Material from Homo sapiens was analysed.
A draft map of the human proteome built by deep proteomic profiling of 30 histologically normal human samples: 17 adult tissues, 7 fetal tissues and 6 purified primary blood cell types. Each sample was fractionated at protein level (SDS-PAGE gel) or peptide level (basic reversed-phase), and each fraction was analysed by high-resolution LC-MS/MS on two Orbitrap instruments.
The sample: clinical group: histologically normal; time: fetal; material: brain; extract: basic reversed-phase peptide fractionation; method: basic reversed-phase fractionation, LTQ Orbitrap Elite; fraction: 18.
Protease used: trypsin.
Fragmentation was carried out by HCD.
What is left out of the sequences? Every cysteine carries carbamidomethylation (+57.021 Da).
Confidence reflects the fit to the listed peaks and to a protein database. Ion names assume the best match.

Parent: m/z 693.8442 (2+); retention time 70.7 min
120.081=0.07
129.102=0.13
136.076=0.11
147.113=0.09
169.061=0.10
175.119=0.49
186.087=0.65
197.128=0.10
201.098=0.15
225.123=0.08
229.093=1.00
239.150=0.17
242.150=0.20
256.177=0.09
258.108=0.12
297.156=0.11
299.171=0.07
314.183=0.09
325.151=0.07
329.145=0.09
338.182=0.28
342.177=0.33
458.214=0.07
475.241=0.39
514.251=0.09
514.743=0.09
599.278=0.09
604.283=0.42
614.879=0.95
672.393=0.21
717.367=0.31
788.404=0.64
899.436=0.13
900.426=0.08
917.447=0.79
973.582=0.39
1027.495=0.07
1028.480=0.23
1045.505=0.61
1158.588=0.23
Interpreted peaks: Imm-Y 136.076 | y1 175.119 | a2 201.098 | b2 229.093 | internal QL 242.150 | internal QE 258.108 | a3 314.183 | b3-NH3 325.151 | internal QEA 329.145 | y2 338.182 | b3 342.177 | y3-NH3 458.214 | y3 475.241 | y8-H2O^2 514.251 | y8-NH3^2 514.743 | b5 599.278 | y4 604.283 | y5 717.367 | y6 788.404 | y7-H2O 899.436 | y7-NH3 900.426 | y7 917.447 | y8-H2O 1027.495 | y8-NH3 1028.480 | y8 1045.505 | y9 1158.588
Putative peptide: [Carbamyl]-GQLQEAIEHYR
Assignment confidence: confident, 99%
Not ruled out: none found
Elemental formula: C59H91N19O20; Calculated monoisotopic mass: 1385.6688 Da; From protein: UDP-N-acetylglucosamine--peptide N-acetylglucosaminyltransferase 110 kDa subunit (OGT, O15294); Residues: 103-113; Taxon: Homo sapiens; Order not shown by the fragments: G1-Q2